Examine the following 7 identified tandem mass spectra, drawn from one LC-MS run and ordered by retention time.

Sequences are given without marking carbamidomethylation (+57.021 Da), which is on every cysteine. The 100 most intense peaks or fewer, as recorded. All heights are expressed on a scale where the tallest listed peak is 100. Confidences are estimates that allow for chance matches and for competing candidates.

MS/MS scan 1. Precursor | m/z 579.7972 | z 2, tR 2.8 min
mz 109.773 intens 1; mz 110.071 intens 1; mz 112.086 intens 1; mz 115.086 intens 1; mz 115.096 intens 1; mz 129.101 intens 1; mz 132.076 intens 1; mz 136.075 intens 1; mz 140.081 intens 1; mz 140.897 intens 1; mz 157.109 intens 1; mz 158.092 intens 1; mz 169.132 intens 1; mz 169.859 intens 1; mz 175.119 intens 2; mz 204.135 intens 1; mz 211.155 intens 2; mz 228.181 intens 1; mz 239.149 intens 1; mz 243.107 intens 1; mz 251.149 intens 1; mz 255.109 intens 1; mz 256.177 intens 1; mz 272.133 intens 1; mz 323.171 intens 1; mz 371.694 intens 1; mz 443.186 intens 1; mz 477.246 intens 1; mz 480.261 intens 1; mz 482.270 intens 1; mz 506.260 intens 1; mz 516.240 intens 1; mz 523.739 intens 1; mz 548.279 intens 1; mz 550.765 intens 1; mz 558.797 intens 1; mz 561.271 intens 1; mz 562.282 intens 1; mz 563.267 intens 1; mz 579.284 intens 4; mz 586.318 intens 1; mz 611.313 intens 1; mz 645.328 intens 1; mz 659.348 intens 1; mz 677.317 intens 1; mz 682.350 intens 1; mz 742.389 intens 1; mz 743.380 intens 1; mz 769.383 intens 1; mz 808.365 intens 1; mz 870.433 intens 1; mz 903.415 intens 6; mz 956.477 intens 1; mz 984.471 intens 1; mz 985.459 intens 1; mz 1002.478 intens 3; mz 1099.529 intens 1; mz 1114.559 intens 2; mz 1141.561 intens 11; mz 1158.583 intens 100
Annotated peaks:
175.12: y1
477.25: y4
548.28: y5
677.32: y6
903.42: y8
1002.48: y9
256.18: b2
482.27: b4
611.31: b5
682.35: b6
769.38: b7
870.43: b8
984.47: b9
157.11: y1-H2O
158.09: y1-NH3
272.13: y2-NH3
985.46: y9-NH3
239.15: b2-NH3
228.18: a2
956.48: a9
1158.58: prec
112.09: imm. R-NH3
Proposed peptide: RVPEEASTNR, fairly confident, 90%
Theoretical neutral mass: 1157.5789 Da
Residues whose order the peaks leave open: P3-E4

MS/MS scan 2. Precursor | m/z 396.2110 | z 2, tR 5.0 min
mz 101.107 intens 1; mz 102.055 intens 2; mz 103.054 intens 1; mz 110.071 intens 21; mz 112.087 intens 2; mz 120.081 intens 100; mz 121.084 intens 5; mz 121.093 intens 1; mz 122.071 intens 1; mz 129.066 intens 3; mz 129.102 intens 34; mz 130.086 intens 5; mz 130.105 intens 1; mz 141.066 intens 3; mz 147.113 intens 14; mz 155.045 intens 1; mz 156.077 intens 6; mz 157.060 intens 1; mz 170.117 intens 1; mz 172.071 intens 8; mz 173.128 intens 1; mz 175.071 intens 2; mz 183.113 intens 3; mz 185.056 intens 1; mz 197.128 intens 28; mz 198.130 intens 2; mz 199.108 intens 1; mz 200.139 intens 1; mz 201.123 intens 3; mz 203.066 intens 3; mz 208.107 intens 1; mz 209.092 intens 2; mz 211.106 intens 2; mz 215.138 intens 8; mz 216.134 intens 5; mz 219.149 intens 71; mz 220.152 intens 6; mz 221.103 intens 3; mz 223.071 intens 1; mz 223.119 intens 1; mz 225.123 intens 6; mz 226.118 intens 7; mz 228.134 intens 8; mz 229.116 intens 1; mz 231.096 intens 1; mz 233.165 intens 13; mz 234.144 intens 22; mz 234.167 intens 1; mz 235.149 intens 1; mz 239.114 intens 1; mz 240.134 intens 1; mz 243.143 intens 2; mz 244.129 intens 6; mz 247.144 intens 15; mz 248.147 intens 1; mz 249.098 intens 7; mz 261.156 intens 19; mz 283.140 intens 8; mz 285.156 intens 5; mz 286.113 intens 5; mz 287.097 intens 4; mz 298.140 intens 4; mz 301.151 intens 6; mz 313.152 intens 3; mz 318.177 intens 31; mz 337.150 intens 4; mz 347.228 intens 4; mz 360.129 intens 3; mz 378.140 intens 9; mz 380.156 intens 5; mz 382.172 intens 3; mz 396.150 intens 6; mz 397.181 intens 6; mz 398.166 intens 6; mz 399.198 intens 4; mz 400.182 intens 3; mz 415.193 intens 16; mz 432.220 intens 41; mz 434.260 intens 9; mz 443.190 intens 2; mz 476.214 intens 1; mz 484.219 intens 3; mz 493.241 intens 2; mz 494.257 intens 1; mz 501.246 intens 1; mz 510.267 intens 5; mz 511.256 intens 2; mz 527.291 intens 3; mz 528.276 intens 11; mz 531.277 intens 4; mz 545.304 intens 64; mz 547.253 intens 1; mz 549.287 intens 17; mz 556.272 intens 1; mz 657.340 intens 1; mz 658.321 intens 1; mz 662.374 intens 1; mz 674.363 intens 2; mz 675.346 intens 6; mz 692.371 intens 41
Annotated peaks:
147.11: y1
234.14: y2
347.23: y3
434.26: y4
549.29: y5
662.37: y6
129.10: y1-H2O
130.09: y1-NH3
216.13: y2-H2O
531.28: y5-H2O
225.12: b2-H2O
102.06: a1
215.14: a2
101.11: imm. K
130.11: y1-H2O 13C
235.15: y2 13C
Proposed peptide: ELDSLSK, fairly confident, 90%
Theoretical neutral mass: 790.4072 Da
Residues whose order the peaks leave open: none

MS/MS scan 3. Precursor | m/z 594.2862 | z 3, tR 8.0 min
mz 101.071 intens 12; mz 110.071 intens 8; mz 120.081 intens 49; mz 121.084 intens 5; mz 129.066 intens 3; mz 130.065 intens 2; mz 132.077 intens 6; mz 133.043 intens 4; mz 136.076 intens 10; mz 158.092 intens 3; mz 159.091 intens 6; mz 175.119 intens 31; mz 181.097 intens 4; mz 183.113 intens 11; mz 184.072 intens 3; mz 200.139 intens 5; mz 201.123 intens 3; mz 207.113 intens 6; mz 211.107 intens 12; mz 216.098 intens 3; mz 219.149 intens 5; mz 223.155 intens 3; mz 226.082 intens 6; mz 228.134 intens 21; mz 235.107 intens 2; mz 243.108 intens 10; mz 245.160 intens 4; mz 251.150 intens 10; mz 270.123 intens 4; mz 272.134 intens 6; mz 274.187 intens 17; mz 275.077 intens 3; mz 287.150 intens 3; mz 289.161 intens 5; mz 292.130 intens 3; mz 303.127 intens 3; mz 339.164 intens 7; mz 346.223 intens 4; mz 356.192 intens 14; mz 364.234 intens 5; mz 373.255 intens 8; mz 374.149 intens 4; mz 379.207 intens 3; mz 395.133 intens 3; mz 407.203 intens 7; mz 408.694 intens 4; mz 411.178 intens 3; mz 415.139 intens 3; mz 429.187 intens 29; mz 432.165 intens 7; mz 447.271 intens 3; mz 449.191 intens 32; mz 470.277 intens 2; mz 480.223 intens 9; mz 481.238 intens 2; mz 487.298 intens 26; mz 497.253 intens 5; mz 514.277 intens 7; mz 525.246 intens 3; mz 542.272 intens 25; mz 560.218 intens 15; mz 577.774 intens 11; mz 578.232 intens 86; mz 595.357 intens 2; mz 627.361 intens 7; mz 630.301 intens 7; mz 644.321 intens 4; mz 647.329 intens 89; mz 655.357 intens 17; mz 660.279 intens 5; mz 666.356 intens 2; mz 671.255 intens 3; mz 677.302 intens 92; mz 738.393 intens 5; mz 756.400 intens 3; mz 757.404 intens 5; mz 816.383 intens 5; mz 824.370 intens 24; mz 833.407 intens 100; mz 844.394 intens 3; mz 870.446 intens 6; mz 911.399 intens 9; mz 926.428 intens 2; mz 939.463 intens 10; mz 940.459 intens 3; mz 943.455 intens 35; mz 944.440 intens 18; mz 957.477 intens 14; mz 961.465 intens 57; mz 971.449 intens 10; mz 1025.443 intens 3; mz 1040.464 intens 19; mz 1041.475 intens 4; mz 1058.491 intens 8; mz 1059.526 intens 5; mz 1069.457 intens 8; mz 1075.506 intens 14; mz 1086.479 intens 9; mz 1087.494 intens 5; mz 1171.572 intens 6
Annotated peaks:
175.12: y1
289.16: y2
449.19: y3
578.23: y4
677.30: y5
824.37: y6
911.40: y7
1025.44: y8
292.13: b2
429.19: b3
542.27: b4
655.36: b5
756.40: b6
870.45: b7
957.48: b8
158.09: y1-NH3
272.13: y2-NH3
432.17: y3-NH3
560.22: y4-H2O
660.28: y5-NH3
411.18: b3-H2O
525.25: b4-NH3
738.39: b6-H2O
939.46: b8-H2O
514.28: a4
627.36: a5
207.11: internal SF-CO
216.10: internal TN
223.16: internal HL-CO
235.11: internal SF
251.15: internal HL
303.13: internal TNS
364.23: internal HLI
379.21: internal QHL
101.07: imm. Q
110.07: imm. H
120.08: imm. F
133.04: imm. C(cam)
136.08: imm. Y
121.08: imm. F 13C
940.46: b8-H2O 13C
Proposed peptide: YQHLITNSFVECNR, confident, 99%
Theoretical neutral mass: 1779.8363 Da
Residues whose order the peaks leave open: Y1-Q2

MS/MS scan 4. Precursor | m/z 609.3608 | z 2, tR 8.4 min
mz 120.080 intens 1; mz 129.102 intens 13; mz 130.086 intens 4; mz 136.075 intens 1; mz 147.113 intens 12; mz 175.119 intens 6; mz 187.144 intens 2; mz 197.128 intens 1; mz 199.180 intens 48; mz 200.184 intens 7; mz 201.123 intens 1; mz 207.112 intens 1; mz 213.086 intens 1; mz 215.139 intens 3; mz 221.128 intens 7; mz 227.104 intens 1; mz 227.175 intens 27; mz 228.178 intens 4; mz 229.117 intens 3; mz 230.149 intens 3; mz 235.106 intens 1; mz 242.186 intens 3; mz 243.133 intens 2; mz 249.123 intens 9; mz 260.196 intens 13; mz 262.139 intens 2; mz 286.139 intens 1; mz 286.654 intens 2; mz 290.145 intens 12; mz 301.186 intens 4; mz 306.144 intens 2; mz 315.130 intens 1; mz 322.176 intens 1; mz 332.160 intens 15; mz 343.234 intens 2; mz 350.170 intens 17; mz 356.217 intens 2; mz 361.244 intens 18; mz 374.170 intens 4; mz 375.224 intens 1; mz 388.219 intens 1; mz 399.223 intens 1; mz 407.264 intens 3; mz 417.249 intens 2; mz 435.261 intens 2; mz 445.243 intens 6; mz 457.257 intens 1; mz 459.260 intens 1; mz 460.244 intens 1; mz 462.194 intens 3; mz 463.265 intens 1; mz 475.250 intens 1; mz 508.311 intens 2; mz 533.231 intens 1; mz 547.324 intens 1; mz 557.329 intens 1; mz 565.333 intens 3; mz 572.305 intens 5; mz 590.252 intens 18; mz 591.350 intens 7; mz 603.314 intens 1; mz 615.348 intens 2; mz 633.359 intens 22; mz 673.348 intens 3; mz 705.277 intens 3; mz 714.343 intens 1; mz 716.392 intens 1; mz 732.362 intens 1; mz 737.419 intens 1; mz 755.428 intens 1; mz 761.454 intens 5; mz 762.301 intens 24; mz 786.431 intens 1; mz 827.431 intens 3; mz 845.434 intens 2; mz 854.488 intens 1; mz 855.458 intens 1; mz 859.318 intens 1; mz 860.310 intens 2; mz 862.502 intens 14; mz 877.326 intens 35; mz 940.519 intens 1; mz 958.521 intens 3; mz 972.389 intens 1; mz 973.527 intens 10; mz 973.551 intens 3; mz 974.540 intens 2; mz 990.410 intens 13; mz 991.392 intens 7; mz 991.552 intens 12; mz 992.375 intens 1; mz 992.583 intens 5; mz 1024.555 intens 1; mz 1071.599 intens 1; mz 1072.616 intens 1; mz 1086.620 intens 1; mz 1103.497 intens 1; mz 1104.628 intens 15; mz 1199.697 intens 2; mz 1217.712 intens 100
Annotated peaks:
147.11: y1
260.20: y2
407.26: y3
633.36: y5
761.45: y6
862.50: y7
991.55: y8
1104.63: y9
227.18: b2
356.22: b3
958.52: b8
1071.60: b9
129.10: y1-H2O
130.09: y1-NH3
242.19: y2-H2O
615.35: y5-H2O
973.53: y8-H2O
1086.62: y9-H2O
940.52: b8-H2O
199.18: a2
1217.71: prec
374.17: internal PEF
120.08: imm. F
200.18: a2 13C
228.18: b2 13C
Proposed peptide: LLETKPEFLK, confident, 99%
Theoretical neutral mass: 1216.7067 Da
Residues whose order the peaks leave open: P6-E7

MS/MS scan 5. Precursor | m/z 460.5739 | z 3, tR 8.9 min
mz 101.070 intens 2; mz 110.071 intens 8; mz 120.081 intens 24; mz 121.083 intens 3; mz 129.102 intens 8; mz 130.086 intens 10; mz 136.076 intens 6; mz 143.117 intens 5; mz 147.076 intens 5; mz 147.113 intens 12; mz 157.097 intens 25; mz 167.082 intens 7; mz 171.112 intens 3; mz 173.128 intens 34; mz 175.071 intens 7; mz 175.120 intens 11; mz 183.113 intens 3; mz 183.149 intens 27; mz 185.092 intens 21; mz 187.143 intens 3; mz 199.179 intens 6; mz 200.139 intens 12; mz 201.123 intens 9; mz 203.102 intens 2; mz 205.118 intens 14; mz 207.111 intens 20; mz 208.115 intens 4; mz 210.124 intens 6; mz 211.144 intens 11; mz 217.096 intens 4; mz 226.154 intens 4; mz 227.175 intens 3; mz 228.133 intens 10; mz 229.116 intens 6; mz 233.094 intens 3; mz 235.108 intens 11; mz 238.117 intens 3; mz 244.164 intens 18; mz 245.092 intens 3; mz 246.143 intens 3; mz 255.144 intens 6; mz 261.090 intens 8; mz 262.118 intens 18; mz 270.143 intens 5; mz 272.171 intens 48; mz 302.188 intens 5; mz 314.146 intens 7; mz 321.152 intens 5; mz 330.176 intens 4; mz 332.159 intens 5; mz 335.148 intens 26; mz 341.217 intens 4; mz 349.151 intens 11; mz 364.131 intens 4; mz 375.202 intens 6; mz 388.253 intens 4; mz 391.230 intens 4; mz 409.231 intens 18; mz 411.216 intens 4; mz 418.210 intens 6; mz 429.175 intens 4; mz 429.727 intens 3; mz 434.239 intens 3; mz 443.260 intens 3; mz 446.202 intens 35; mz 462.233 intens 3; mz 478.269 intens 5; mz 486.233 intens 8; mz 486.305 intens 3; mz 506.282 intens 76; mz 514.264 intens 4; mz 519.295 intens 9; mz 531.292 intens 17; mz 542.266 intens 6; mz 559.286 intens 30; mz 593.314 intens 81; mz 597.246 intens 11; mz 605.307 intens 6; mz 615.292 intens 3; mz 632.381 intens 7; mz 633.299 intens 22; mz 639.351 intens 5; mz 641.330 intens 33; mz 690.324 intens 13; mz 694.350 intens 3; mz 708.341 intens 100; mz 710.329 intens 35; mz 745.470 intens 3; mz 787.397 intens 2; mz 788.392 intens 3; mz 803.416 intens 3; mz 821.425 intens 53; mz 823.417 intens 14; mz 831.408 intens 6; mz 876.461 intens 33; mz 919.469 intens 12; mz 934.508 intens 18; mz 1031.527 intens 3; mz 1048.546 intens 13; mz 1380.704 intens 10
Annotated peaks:
147.11: y1
391.23: y3
478.27: y4
821.43: y7
411.22: y7^2
934.51: y8
1048.55: y9
233.09: b2
332.16: b3
446.20: b4
559.29: b5
129.10: y1-H2O
130.09: y1-NH3
803.42: y7-H2O
1031.53: y9-NH3
429.18: b4-NH3
542.27: b5-NH3
418.21: a4
531.29: a5
120.08: imm. F
121.08: imm. F 13C
Proposed peptide: TMVNLPVM[Oxidation]SPFK, fairly confident, 85% / TMVNLPVM[Oxidation]SFPK, doubtful, 10%
Theoretical neutral mass: 1378.6989 Da
Residues whose order the peaks leave open: T1-M2, P6-M8, P10-F11
Probably co-isolated: PSFNLLDSPHPR [z=3] - y1 175.12, b2 185.09, y2 272.17, y3 409.23, y4 506.28, y5 593.31, y6 708.34, b7 787.40

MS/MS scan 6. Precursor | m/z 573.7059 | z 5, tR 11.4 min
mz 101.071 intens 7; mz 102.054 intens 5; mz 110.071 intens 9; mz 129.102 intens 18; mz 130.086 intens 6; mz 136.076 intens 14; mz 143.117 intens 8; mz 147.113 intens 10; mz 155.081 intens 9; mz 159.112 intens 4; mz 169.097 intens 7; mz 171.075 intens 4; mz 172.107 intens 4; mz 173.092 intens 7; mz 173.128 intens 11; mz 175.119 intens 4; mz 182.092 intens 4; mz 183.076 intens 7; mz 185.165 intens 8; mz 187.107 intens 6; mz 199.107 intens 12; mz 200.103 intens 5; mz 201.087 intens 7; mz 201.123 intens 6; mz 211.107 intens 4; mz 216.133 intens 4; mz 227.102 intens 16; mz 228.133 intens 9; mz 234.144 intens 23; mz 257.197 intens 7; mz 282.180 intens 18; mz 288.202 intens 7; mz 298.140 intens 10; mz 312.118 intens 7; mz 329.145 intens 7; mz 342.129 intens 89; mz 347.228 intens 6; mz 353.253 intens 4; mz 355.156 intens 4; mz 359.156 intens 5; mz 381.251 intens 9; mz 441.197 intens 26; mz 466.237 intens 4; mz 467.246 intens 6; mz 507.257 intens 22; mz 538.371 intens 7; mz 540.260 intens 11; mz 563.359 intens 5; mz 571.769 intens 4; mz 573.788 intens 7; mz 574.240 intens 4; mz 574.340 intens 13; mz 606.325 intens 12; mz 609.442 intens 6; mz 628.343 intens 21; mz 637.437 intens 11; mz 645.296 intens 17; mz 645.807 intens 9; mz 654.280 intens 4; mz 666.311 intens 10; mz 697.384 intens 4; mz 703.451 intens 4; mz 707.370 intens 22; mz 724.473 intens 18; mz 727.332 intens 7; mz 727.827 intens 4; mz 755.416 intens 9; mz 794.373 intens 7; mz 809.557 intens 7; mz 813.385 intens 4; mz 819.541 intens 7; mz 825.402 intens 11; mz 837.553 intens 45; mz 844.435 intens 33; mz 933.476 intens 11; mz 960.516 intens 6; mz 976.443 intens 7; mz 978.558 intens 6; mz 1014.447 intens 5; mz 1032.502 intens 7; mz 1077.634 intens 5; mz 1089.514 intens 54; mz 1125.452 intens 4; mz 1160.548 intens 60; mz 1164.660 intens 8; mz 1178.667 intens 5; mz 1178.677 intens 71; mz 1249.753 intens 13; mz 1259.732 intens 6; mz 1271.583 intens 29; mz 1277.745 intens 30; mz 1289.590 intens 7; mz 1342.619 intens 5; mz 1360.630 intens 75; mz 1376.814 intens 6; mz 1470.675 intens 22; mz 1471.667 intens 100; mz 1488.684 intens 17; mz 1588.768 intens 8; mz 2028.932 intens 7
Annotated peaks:
147.11: y1
234.14: y2
347.23: y3
507.26: y4
606.33: y5
707.37: y6
844.44: y7
1032.50: y9
1089.51: y10
1160.55: y11
1289.59: y12
645.30: y12^2
1360.63: y13
1488.68: y14
794.37: y15^2
257.20: b2
129.10: b2^2
538.37: b5
637.44: b6
724.47: b7
837.55: b8
1178.68: b11
1277.75: b12
1376.81: b13
130.09: y1-NH3
216.13: y2-H2O
571.77: y11-H2O^2
1271.58: y12-H2O
1342.62: y13-H2O
1470.68: y14-H2O
1471.67: y14-NH3
819.54: b8-H2O
1259.73: b12-H2O
609.44: a6
809.56: a8
1249.75: a12
159.11: internal VS-CO
169.10: internal PA
172.11: internal QA-CO
173.09: internal AE-CO
173.13: internal SI-CO
183.08: internal AE-H2O
187.11: internal VS
199.11: internal PE-CO
200.10: internal QA
201.09: internal AE
201.12: internal SI
227.10: internal PE
228.13: internal VQ
282.18: internal PAL
329.15: internal QAE
342.13: internal PED
381.25: internal PALV
441.20: internal PEDV
101.07: imm. Q
102.05: imm. E
110.07: imm. H
Proposed peptide: KKPALVSIPEDVVQAEAGGMHTVCLSK, confident, 99%
Theoretical neutral mass: 2863.4936 Da
Residues whose order the peaks leave open: P3-L5, P9-D11, G19-M20

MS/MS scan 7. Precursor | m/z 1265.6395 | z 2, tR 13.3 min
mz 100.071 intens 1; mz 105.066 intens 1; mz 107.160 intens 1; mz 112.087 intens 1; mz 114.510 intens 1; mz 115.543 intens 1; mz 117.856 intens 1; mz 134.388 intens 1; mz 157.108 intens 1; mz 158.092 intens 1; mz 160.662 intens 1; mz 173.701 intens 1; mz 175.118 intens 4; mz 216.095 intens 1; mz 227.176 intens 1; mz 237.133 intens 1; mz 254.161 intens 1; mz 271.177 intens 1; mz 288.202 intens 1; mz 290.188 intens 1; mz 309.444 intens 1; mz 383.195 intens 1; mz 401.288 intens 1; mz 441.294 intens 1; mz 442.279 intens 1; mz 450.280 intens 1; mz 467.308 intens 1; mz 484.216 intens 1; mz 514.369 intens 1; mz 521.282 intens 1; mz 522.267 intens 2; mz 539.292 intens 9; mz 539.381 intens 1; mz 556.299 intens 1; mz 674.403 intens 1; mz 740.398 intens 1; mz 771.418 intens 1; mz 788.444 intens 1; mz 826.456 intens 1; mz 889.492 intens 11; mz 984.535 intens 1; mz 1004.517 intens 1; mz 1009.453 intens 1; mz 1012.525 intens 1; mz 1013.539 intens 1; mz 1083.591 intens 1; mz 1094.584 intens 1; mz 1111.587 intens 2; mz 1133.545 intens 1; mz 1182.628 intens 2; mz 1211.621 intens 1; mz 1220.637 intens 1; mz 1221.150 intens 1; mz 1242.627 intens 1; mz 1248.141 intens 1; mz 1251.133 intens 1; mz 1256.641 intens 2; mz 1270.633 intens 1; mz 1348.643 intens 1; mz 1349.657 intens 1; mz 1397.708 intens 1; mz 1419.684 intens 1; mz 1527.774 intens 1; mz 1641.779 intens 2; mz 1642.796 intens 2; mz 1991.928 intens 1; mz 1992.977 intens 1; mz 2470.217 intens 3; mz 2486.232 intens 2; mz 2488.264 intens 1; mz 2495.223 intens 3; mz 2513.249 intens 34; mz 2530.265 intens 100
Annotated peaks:
175.12: y1
288.20: y2
401.29: y3
514.37: y4
674.40: y5
788.44: y6
889.49: y7
1004.52: y8
1348.64: y11
1419.68: y12
254.16: b2
539.29: b5
1012.53: b9
1111.59: b10
1182.63: b11
1397.71: b13
1641.78: b15
157.11: y1-H2O
158.09: y1-NH3
271.18: y2-NH3
771.42: y6-NH3
237.13: b2-NH3
521.28: b5-H2O
522.27: b5-NH3
1083.59: a10
1256.64: prec-H2O^2
2530.27: prec
112.09: imm. R-NH3
1349.66: y11 13C
1642.80: b15 13C
Proposed peptide: RPLGDSLSWVASQEDTNCILLR, fairly confident, 90%
Theoretical neutral mass: 2529.2646 Da
Residues whose order the peaks leave open: R1-P2, L3-D5, S6-W9, S12-Q13

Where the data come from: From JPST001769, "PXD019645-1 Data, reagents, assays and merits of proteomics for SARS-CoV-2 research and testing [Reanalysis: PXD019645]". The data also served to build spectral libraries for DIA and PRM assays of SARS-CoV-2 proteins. The digest was prepared with trypsin. The spectra were recorded on Orbitrap Fusion Lumos.